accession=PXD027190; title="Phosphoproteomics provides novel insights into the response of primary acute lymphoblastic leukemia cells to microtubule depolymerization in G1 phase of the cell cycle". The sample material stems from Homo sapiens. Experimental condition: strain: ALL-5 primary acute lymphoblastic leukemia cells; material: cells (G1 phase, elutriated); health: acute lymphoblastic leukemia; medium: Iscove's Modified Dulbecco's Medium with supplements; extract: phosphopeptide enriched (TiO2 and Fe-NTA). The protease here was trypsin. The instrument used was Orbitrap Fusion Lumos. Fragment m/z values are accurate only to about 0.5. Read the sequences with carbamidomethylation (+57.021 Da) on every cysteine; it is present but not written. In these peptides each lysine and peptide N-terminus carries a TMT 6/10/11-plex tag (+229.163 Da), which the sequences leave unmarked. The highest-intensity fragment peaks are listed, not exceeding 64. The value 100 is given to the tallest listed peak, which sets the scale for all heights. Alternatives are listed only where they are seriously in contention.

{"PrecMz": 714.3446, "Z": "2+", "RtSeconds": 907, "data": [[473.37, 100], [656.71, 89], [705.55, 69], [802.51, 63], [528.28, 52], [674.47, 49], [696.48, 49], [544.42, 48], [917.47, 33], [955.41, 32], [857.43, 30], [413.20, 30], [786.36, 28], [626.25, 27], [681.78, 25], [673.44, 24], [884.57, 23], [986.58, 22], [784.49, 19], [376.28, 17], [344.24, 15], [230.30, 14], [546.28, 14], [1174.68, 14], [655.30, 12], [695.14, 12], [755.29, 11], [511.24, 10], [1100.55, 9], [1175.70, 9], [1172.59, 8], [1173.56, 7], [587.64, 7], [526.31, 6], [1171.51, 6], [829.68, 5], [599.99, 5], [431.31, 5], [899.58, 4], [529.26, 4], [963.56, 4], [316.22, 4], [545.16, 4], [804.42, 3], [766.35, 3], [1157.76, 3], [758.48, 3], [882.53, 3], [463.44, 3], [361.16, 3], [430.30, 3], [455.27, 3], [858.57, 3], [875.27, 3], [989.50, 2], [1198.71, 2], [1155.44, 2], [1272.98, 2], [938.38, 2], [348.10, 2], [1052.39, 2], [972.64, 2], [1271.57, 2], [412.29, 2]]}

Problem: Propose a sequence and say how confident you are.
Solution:
  NS[+79.9663]DEEAPK - almost certain, 99%

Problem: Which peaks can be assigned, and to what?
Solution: y(1) at 376.28 | y(2) at 473.37 | y(3) at 544.42 | y(4) at 673.44 | y(5) at 802.51 | y(6) at 917.47 | b(1) at 344.24 | b(2) at 511.24 | b(3) at 626.25 | b(4) at 755.29 | b(6) at 955.41 | b(7) at 1052.39 | y(2)-H2O at 455.27 | y(3)-H2O at 526.31 | y(5)-H2O at 784.49 | y(6)-H2O at 899.58 | y(7)-H3PO4 at 986.58 | b(2)-H3PO4 at 413.20 | b(3)-H3PO4 at 528.28 | b(5)-H3PO4 at 786.36 | b(6)-H3PO4 at 857.43 | b(6)-NH3 at 938.38 | a(1) at 316.22 | prec-H2O++ at 705.55 | b(3)-H3PO4 isotope at 529.26 | b(6)-H3PO4 isotope at 858.57

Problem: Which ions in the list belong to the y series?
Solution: y1, y2, y3, y4, y5 and y6.